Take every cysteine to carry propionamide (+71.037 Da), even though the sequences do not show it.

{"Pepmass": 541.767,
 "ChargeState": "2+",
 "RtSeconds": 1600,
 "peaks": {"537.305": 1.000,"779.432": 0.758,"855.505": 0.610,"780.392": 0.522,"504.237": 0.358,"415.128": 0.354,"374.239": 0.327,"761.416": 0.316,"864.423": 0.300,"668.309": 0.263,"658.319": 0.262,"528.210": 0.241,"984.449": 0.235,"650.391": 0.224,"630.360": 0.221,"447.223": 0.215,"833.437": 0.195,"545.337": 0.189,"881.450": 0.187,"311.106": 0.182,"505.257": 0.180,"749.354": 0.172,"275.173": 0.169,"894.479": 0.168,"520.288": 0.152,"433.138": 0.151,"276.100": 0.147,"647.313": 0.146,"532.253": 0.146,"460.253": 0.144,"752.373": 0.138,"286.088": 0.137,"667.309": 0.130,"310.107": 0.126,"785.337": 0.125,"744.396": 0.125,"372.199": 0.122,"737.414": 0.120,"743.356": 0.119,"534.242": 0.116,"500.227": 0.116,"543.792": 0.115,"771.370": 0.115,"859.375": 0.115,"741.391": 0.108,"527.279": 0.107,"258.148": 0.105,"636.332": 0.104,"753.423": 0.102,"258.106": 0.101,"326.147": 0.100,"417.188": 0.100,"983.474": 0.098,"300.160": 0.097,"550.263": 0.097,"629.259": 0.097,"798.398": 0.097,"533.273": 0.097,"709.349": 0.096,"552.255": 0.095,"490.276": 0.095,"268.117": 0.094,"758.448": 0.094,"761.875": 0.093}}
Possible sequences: {"ECELYVQK": 0.99}
Calculated monoisotopic mass: 1081.5114 Da
Protein match: cAMP-dependent protein kinase type I-alpha regulatory subunit (PRKAR1A, P10644)
Residues: 17-24
Observed mass: 1081.519 Da
Order taken from the database: E1-C2, Q7-K8
Ion assignments: 258.148: y2-NH3; 275.173: y2; 276.100: a2; 286.088: b2-H2O; 374.239: y3; 415.128: b3-H2O; 433.138: b3; 528.210: b4-H2O; 537.305: y4; 650.391: y5; 761.416: y6-H2O; 779.432: y6

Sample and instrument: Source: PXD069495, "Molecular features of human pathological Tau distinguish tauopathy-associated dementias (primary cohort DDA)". The sample was prepared from Homo sapiens. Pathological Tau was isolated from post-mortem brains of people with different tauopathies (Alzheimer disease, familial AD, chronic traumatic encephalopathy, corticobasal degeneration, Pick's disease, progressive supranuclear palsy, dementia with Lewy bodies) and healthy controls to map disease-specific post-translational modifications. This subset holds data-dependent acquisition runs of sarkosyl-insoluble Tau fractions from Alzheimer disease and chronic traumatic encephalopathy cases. Sample conditions: material: cerebral cortex; clinical group: Alzheimer disease; extract: sarkosyl-insoluble fraction. Proteolytic enzyme: trypsin. Spectrometer: timsTOF Pro.